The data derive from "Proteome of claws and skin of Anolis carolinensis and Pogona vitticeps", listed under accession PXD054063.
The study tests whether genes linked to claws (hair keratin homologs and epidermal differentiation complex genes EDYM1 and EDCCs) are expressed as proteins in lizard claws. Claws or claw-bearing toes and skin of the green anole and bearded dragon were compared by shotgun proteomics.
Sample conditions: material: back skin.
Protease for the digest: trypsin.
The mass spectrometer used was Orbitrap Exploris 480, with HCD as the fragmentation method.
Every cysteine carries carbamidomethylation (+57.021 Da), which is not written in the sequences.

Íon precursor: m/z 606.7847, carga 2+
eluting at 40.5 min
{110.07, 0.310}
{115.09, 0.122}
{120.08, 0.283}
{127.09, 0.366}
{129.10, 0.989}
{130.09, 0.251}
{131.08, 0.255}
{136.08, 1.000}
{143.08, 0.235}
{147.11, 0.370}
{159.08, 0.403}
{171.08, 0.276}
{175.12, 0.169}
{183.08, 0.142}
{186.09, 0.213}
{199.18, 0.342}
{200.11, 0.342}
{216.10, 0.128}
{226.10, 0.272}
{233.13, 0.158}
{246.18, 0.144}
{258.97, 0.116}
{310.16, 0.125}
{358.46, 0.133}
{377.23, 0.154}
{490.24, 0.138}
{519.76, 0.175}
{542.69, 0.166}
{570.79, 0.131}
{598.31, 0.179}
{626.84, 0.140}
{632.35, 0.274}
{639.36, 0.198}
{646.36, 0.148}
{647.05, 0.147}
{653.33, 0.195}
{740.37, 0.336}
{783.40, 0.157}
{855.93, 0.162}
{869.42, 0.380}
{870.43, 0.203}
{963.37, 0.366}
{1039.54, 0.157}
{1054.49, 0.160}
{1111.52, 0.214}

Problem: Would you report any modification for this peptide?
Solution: Nope.

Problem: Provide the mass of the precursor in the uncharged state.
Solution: By the relation M = (m/z − 1.00728) × 2, M is 1211.555 Da.

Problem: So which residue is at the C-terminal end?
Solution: That is lysine (K).

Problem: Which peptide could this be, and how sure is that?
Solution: TGGQESFEMVK - 0.99

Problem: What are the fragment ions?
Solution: 120.08 (imm(F)), 129.10 (y1-H2O+), 130.09 (y1-NH3+), 131.08 (a2+), 147.11 (y1+), 159.08 (b2+), 216.10 (b3+), 246.18 (y2+), 377.23 (y3+), 490.24 (y8-H2O++), 653.33 (y5+), 740.37 (y6+), 869.42 (y7+), 1054.49 (y9+), 1111.52 (y10+)